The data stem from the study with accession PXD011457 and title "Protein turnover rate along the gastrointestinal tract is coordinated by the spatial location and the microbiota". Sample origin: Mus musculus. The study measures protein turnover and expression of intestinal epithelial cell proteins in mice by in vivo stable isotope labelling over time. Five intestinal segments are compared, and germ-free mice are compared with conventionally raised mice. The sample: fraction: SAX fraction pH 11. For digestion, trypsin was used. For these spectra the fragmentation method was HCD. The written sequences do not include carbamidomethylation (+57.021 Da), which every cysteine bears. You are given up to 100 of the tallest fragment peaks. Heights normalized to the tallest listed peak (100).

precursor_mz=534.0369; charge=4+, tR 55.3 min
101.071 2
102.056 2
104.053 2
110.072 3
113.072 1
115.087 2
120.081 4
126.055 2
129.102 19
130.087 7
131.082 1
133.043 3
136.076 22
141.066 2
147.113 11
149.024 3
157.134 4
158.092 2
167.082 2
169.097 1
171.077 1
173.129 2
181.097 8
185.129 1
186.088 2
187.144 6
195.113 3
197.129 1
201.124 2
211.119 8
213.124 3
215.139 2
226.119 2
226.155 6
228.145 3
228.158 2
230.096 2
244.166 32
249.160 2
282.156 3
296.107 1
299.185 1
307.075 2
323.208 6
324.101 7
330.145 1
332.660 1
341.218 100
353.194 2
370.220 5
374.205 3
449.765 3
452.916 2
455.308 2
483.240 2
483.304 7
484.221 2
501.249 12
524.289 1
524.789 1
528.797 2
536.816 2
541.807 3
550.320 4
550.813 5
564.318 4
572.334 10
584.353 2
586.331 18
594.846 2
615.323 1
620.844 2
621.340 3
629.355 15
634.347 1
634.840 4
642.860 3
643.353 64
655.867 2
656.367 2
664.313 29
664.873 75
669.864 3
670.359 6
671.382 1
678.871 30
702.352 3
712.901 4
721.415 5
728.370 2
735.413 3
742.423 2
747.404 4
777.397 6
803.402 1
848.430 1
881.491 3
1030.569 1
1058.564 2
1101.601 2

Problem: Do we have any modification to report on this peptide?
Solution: No modifications to list.

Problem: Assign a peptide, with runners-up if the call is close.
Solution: ARAALTSARTTANAIYCPPK
Confidence: very strong

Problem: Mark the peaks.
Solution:
129.102,y(1)-18
130.087,y(1)-17
133.043,C(cam) immonium
136.076,Y immonium
147.113,y(1)
157.134,int. AL-28
158.092,int. AN-28
185.129,int. AL
186.088,int. AN
187.144,int. LT-28
195.113,int. PP
197.129,int. LT-18
211.119,b(2)-17
215.139,int. LT
226.155,y(2)-18
228.145,b(2)
244.166,y(2)
282.156,b(3)-17
296.107,int. YC-28
299.185,b(3)
323.208,y(3)-18
324.101,int. YC
332.660,y(5)^2+
341.218,y(3)
353.194,b(4)-17
370.220,b(4)
449.765,b(9)^2+
452.916,b(14)^3+
455.308,a(5)
483.240,y(4)-18
483.304,b(5)
484.221,y(4)-17
501.249,y(4)
541.807,b(11)-18^2+
550.813,b(11)^2+
584.353,b(6)
586.331,b(12)^2+
634.347,b(13)-18^2+
634.840,b(13)-17^2+
643.353,b(13)^2+
664.313,y(5)
669.864,b(14)-18^2+
670.359,b(14)-17^2+
671.382,b(7)
678.871,b(14)^2+
735.413,b(15)^2+
742.423,b(8)
777.397,y(6)
848.430,y(7)
881.491,b(9)-17

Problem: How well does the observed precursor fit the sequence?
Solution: The theoretical value, m/z 534.0363, yields a relative error of +1.1 ppm.

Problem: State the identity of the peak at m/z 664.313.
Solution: The peak at m/z 664.313 is assigned to y(5), which represents the last 5 residues (YCPPK), charge 1+.